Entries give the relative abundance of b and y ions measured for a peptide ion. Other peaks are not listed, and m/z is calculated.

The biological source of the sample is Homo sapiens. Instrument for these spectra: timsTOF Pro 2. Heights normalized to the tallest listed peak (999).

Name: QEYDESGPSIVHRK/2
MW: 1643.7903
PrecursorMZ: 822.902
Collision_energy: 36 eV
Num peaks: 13
303.21 999 y2
440.27 679 y3
536.20 626 b4
539.34 866 y4
665.24 280 b5
809.29 559 b7
836.51 986 y7
893.53 719 y8
906.35 133 b8
980.56 959 y9
1106.46 373 b10
1109.61 266 y10
1224.63 440 y11

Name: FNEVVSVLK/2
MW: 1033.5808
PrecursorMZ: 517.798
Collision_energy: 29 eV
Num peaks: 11
260.20 225 y2
262.12 269 b2
359.27 144 y3
391.16 34 b3
446.30 674 y4
490.23 137 b4
545.37 999 y5
589.30 184 b5
644.43 712 y6
773.48 353 y7
887.52 471 y8

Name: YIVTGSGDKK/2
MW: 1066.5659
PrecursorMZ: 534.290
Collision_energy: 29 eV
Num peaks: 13
277.15 505 b2
376.22 518 b3
390.23 337 y3
477.27 253 b4
534.29 680 y5
534.29 614 b5
591.31 728 y6
621.32 60 b6
692.36 788 y7
791.43 999 y8
793.37 367 b8
904.51 217 y9
921.47 138 b9

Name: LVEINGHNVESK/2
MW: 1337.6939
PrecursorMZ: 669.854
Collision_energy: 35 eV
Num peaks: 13
234.14 715 y2
342.20 636 b3
455.29 250 b4
462.26 715 y4
576.30 999 y5
713.36 522 y6
770.38 863 y7
884.42 885 y8
997.51 329 y9
1105.56 295 b10
1126.55 715 y10
1192.60 114 b11
1225.62 954 y11

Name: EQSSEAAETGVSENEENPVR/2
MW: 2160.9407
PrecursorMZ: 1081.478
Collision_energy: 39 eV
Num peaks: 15
345.14 678 b3
371.24 773 y3
485.28 654 y4
561.22 297 b5
614.33 725 y5
832.33 999 b8
857.41 844 y7
933.38 250 b9
986.45 131 y8
1073.49 856 y9
1089.47 369 b11
1172.55 345 y10
1229.58 392 y11
1330.62 380 y12
1548.63 119 b15

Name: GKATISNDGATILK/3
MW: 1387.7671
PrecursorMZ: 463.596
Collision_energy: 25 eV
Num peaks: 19
260.20 239 y2
358.21 182 b4
359.21 382 y7++
373.28 244 y3
422.71 258 b9++
471.29 182 b5
474.33 999 y4
508.75 359 b11++
516.29 368 y10++
545.37 282 y5
558.32 57 b6
602.39 693 y6
672.37 315 b7
717.41 387 y7
787.39 258 b8
831.46 315 y8
844.42 62 b9
918.49 201 y9
1016.50 253 b11